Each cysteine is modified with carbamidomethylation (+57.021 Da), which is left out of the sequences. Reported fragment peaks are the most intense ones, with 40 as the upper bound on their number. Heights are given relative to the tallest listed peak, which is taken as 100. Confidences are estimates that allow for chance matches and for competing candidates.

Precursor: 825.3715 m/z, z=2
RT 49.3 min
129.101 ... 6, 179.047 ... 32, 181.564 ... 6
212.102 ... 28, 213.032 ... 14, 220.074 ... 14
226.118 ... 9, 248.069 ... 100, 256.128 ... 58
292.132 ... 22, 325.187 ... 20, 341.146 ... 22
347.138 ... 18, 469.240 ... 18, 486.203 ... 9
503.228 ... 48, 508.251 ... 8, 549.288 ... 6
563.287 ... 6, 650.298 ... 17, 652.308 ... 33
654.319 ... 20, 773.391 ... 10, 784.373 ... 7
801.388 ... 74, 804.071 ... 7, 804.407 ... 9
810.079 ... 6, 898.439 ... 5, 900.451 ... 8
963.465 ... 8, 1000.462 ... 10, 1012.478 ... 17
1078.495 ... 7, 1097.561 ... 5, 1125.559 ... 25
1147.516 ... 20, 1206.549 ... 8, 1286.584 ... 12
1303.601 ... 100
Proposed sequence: SCVPGADKGQFPNLC
Match confidence: confident, 99%
Close rivals: none
PTMs: only the fixed ones; Molecular formula: C69H108N20O23S2; Explained intensity: 65%; Cleavages seen: 9 of 14; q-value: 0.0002; Measured neutral mass: 1648.728 Da; Order not shown by the fragments: S1-C2, G5-A6, K8-Q10, P12-N13
Explained peaks: {"179.047": "y1", "212.102": "PN internal", "220.074": "a2", "226.118": "PGA internal", "248.069": "b2", "292.132": "y2", "325.187": "PNL internal", "341.146": "PGAD internal", "347.138": "b3", "469.240": "PGADK internal", "486.203": "y4-NH3", "503.228": "y4", "650.298": "y5", "652.308": "y12(2+)", "963.465": "y8", "1000.462": "b10", "1078.495": "y9", "1147.516": "b11", "1206.549": "y11", "1286.584": "y12-NH3", "1303.601": "y12"}

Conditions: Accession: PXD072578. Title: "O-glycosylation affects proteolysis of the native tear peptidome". The sample was obtained from Homo sapiens. The sample: material: tear fluid; extract: endogenous peptides (10 kDa filtrate). Take into account that no protease digestion was applied to these peptides. The spectra come from Orbitrap Eclipse, and fragmentation was by HCD.